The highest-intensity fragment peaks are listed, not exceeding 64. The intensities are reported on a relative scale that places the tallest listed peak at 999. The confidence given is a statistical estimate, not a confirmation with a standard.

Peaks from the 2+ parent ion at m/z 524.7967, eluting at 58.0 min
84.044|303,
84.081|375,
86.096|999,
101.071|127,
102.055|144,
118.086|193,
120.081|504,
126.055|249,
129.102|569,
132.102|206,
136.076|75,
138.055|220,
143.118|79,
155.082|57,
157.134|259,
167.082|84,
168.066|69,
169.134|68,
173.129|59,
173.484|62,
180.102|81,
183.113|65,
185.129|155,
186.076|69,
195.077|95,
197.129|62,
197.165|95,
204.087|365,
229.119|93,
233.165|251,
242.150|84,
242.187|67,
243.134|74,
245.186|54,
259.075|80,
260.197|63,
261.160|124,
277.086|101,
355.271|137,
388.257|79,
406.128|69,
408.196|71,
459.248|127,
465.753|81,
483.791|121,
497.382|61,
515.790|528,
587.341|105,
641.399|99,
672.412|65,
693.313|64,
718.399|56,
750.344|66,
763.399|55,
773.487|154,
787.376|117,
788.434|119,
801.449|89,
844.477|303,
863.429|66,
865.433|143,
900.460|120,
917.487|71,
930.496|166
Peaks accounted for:
* 84.044 = imm. Q-NH3
* 84.081 = imm. K-NH3
* 86.096 = imm. L/I
* 101.071 = imm. Q
* 120.081 = imm. F
* 132.102 = y1
* 233.165 = a2
* 242.150 = y2-H2O
* 243.134 = y2-NH3
* 261.160 = b2
* 388.257 = y3
* 408.196 = b3
* 459.248 = b8^2
* 515.790 = p-H2O^2
* 641.399 = y6
* 788.434 = y7
* 900.460 = b8-NH3
* 917.487 = b8
Match: FLM(+15.99)GPVKQL
Reliability: firm, 98%
Formula: C49H81N11O12S
Calculated monoisotopic mass: 1047.5787 Da
Precursor error: +0.2 ppm
Intensity explained: 43%
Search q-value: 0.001
Precursor neutral mass: 1047.579 Da
Further peaks fit a co-eluting peptide: KIIGIM(+15.99)EEV (2+, m/z 524.29): y1 118.086, b2 242.187, b3 355.271, b6 672.412, y6 693.313, b7 801.449, b8 930.496

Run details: The sample was prepared from Homo sapiens. The study characterises the HLA class I immunopeptidome of an Ewing sarcoma cell line expressing HLA-A*02:01 to find presented epitopes of the tumour-associated antigen LOXHD1. Cells were analysed before and after interferon gamma exposure, and the eluted peptides were fractionated into pools before LC-MS. The sample: run type: fraction series; strain: SK-N-MC expressing HLA-A*02:01; material: cells; health: Ewing sarcoma; treatment: interferon gamma; dose: 100 IU/mL; time: 24 h; extract: HLA class I peptides (bb7.2 immunoprecipitation); fraction: 4. No protease step here; the peptides were measured undigested. Instrument = Orbitrap Fusion; fragmentation = HCD.